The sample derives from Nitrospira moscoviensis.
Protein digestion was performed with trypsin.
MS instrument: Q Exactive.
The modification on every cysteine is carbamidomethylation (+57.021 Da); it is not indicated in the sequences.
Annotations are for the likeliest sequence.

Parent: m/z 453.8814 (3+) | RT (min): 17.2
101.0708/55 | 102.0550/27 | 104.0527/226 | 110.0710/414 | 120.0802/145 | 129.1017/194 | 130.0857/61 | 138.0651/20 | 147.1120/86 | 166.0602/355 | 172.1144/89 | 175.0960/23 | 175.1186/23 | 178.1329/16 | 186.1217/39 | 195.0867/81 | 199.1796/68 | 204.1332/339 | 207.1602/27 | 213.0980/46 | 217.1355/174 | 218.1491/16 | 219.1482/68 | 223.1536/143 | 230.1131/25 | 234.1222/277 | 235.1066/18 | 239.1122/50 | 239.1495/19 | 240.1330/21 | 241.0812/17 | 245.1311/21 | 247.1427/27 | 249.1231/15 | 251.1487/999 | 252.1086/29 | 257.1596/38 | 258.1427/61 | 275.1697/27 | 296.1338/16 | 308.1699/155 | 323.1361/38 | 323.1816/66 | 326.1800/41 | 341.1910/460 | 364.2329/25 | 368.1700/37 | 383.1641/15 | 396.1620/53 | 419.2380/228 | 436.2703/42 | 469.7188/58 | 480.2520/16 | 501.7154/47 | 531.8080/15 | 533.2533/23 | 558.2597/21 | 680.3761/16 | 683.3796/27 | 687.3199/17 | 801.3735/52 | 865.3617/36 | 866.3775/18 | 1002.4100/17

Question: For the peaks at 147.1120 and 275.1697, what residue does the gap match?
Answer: That is a gap of 128.0577, so it matches glutamine (Q) (residue mass 128.0586).

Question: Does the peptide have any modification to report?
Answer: Yes, record oxidation on M7.

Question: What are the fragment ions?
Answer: y1 +K 147.1120 | y2 +Q 275.1697 | y4 +EE 533.2533 | y7 +NAM(ox) 865.3617 | y8(2+) +H 501.7154 | y9(2+) +L 558.2597 | b2 +ML 245.1311 | y1-18 129.1017 | y1-17 130.0857 | y2-18 257.1596 | y2-17 258.1427 | y7-64 801.3735 | y8-64(2+) 469.7188 | a2 217.1355 | int(LLH) 364.2329 | imm Q 101.0708 | imm E 102.0550 | imm M 104.0527 | imm H 110.0710

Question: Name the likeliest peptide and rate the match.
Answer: MLLHNAM(ox)EEQK, probability 0.99

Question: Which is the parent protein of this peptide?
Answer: Uncharacterized protein (NITMOv2_4613, A0A0K2GJ68), residues 53 to 63.